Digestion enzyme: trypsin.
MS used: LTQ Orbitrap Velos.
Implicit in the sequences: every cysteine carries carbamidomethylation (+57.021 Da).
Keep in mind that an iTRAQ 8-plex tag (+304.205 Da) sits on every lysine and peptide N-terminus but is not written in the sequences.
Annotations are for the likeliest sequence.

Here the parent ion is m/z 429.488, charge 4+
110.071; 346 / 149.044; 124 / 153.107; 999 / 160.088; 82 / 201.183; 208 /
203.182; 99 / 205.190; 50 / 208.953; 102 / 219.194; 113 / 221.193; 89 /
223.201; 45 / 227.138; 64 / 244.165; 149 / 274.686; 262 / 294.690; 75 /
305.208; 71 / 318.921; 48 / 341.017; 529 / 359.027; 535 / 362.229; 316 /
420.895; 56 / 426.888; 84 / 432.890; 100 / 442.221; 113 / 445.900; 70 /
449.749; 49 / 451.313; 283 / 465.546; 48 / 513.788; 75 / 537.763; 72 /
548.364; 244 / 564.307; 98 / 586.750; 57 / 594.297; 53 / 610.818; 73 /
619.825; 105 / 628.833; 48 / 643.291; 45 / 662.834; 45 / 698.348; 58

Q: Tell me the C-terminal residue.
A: Lysine, K.

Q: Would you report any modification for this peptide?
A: None to report.

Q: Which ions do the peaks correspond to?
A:
H immonium	110.071
y2(2+)	294.690
tag ion	305.208
b1	362.229
y4(2+)	449.749
y1	451.313
y6(2+)	513.788
y7(2+)	564.307
y8-H2O(2+)	619.825
y8(2+)	628.833

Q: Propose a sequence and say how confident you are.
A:
- GPETGAYFHK 0.99

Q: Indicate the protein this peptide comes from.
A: HSF-type DNA-binding domain-containing protein (PTTT1_LOCUS46820, A0A8J9TCS2), residues 63 to 72.